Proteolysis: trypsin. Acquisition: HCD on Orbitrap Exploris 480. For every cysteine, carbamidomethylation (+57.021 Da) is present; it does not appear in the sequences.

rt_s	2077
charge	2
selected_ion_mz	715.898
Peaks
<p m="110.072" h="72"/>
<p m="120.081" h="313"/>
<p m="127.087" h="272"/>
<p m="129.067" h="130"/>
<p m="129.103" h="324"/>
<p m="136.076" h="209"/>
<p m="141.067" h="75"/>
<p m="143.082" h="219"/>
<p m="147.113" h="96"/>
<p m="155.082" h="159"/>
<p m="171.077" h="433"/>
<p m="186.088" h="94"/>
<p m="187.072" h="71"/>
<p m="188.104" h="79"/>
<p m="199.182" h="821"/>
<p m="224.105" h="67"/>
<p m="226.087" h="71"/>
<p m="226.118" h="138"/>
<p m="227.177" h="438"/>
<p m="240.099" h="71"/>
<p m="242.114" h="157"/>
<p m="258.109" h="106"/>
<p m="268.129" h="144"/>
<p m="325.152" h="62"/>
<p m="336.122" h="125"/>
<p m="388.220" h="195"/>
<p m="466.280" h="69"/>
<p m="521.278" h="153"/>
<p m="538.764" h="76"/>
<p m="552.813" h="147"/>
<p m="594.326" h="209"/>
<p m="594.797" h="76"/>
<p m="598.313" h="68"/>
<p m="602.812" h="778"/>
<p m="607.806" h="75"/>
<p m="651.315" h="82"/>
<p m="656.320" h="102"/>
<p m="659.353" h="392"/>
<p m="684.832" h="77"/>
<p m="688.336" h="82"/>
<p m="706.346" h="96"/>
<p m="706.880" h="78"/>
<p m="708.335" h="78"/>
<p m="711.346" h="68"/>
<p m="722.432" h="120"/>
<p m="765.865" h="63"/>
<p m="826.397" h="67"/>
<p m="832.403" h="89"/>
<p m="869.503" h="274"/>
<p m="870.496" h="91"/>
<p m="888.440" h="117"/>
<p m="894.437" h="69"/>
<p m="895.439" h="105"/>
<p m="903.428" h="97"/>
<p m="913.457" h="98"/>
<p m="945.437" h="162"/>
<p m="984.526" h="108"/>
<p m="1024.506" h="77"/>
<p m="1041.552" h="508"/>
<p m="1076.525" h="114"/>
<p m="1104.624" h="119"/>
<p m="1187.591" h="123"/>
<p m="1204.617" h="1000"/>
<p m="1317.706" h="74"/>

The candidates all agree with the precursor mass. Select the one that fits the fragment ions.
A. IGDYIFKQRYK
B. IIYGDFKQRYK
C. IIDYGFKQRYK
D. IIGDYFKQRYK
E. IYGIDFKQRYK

The peptide is IIYGDFKQRYK (B). In terms of matched b and y ions, the counts are 7 for A, 12 for B, 10 for C, 10 for D and 8 for E.

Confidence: 0.99
Ions assigned:
  147.11 y1
  466.28 y3
  722.43 y5
  869.50 y6
  984.53 y7
  1041.55 y8
  521.28 y8²⁺
  1204.62 y9
  602.81 y9²⁺
  1317.71 y10
  659.35 y10²⁺
  227.18 b2
  129.10 y1-H2O
  1187.59 y9-NH3
  199.18 a2
  336.12 YGD internal
  120.08 Imm-F
  136.08 Imm-Y